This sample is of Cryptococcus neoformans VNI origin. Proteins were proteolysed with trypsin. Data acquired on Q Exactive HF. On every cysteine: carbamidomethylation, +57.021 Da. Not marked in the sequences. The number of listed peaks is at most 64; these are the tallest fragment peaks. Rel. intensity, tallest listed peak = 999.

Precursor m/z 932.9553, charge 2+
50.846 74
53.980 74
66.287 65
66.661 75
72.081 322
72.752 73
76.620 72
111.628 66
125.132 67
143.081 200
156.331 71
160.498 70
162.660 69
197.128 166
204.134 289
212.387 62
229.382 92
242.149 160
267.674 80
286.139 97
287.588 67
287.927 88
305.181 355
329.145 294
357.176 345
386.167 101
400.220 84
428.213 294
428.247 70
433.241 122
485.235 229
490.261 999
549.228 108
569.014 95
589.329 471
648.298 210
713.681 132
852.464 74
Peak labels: y_2 +GK 204.13, y_3 +T 305.18, y_4 +Q 433.24, y_5 +G 490.26, y_6 +V 589.33, b_2 +AA 143.08, b_3 +V 242.15, b_4 +D 357.18, b_5 +A 428.21, b_6 +G 485.24, b_7 +Y 648.30, a_5 400.22, AVD internal 286.14, SLQV internal 428.25, V immonium 72.08
Candidate sequences:
* AAVDAGYADNSLQVGQTGK, probability 99%
PTMs: none
Intensity explained: 67%
Bond coverage: 11 of 18
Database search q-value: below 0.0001
Protein match: Probable electron transfer flavoprotein subunit alpha (CNAG_06806, J9VKA2)
Position in protein: 261-279
Measured neutral mass: 1863.896 Da